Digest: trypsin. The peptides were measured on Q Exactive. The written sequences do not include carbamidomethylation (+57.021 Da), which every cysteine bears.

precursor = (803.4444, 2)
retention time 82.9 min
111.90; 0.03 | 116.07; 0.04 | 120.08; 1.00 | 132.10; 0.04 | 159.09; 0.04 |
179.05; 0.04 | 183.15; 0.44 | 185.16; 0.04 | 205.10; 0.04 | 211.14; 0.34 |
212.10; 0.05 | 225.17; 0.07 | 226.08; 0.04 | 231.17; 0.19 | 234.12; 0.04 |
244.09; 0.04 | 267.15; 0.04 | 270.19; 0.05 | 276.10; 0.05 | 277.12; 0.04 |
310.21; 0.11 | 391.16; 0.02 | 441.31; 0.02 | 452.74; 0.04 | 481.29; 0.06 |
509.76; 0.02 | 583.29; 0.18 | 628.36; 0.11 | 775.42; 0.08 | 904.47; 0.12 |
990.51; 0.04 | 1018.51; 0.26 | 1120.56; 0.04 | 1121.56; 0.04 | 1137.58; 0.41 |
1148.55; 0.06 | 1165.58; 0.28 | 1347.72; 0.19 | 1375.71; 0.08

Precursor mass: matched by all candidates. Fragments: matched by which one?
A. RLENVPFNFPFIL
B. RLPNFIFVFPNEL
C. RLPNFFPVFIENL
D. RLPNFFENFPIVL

Pick D, RLPNFFENFPIVL. Series b and y, matched ions: 2 for A, 4 for B, 5 for C and 14 for D.

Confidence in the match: very high, 99%
Peak assignments:
120.08 → Imm-F
132.10 → y1
183.15 → internal LP-CO
211.14 → internal LP
212.10 → internal PN
226.08 → internal EN-H2O
231.17 → y2
244.09 → internal EN
270.19 → b2
277.12 → internal FE
310.21 → internal PIV
391.16 → internal FEN
441.31 → y4
452.74 → b7^2
481.29 → b4
509.76 → b8^2
583.29 → b9^2
628.36 → b5
775.42 → b6
904.47 → b7
1018.51 → b8
1137.58 → a9
1148.55 → b9-NH3
1165.58 → b9
1347.72 → a11
1375.71 → b11